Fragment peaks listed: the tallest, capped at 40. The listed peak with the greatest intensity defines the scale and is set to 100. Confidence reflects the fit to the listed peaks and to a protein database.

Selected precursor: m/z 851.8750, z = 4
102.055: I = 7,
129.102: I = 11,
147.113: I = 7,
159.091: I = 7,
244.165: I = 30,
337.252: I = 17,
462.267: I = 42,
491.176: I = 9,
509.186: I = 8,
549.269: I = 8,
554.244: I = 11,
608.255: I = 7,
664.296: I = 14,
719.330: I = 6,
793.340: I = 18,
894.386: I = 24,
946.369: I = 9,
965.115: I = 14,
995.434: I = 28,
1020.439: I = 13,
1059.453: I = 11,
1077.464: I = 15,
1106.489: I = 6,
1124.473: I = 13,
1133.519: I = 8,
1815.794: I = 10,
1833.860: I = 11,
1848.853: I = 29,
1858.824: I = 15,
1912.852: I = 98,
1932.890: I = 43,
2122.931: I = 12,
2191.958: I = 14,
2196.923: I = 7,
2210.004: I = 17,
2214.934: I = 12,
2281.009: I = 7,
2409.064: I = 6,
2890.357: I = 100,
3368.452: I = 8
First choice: (cam)-TKC(cam)DEWSIISEGKIEC(cam)ESAETTEDC(cam)IEK
P(correct): 0.15
Next best: TKC(cam)D(cam)EWSIISEGKIEC(cam)ESAETTEDC(cam)IEK - 0.10; TK(cam)C(cam)DEWSIISEGKIEC(cam)ESAETTEDC(cam)IEK - 0.05
Fragment annotation, taking the likeliest candidate:
102.055: I = 7 immonium E,
129.102: I = 11 y1-H2O,
147.113: I = 7 y1,
159.091: I = 7 immonium W,
244.165: I = 30 unassigned,
337.252: I = 17 unassigned,
462.267: I = 42 unassigned,
491.176: I = 9 unassigned,
509.186: I = 8 unassigned,
549.269: I = 8 y4,
554.244: I = 11 unassigned,
608.255: I = 7 unassigned,
664.296: I = 14 y5,
719.330: I = 6 unassigned,
793.340: I = 18 y6,
894.386: I = 24 y7,
946.369: I = 9 b7-H2O,
965.115: I = 14 unassigned,
995.434: I = 28 y8,
1020.439: I = 13 unassigned,
1059.453: I = 11 b8-H2O,
1077.464: I = 15 b8,
1106.489: I = 6 unassigned,
1124.473: I = 13 y9,
1133.519: I = 8 unassigned,
1815.794: I = 10 unassigned,
1833.860: I = 11 b15,
1848.853: I = 29 unassigned,
1858.824: I = 15 unassigned,
1912.852: I = 98 unassigned,
1932.890: I = 43 unassigned,
2122.931: I = 12 b17,
2191.958: I = 14 b18-H2O,
2196.923: I = 7 y19-H2O,
2210.004: I = 17 unassigned,
2214.934: I = 12 y19,
2281.009: I = 7 b19,
2409.064: I = 6 unassigned,
2890.357: I = 100 unassigned,
3368.452: I = 8 unassigned

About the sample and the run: The origin of the sample is Mus musculus. Cleaved with trypsin. The mass spectrometer used for acquisition was Q Exactive.